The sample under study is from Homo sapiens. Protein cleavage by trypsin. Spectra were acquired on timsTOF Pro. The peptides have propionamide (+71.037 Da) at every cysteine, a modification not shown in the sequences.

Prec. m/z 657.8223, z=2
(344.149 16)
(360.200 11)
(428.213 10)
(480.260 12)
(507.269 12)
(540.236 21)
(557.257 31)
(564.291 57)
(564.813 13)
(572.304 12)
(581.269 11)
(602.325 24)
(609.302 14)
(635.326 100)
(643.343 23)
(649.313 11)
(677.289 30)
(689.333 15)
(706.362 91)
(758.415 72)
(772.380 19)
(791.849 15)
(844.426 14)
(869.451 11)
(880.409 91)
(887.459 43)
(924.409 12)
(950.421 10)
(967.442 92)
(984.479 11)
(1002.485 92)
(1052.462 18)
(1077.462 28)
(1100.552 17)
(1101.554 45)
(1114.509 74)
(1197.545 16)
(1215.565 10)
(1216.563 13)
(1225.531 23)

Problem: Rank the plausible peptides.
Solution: VTFSCAAGFGQR
Assignment confidence: firm, 99%
Runners-up: none close

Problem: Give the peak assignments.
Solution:
- 360.200: y3 +GQR
- 507.269: y4 +F
- 564.291: y5 +G
- 635.326: y6 +A
- 706.362: y7 +A
- 880.409: y8 +C
- 967.442: y9 +S
- 1114.509: y10 +F
- 1215.565: y11 +T
- 689.333: y7-NH3
- 950.421: y9-NH3
- 1197.545: y11-H2O
- 1216.563: y11 isotope

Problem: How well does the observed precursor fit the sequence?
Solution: The calculated m/z is 657.8166, so the error is +8.7 ppm.

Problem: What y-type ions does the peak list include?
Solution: y3, y4, y5, y6, y7, y8, y9, y10 and y11.

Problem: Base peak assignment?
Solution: mz=635.326; ion=y6; description=the last 6 residues (AGFGQR), charge 1+

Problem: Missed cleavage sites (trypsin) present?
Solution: No site was missed.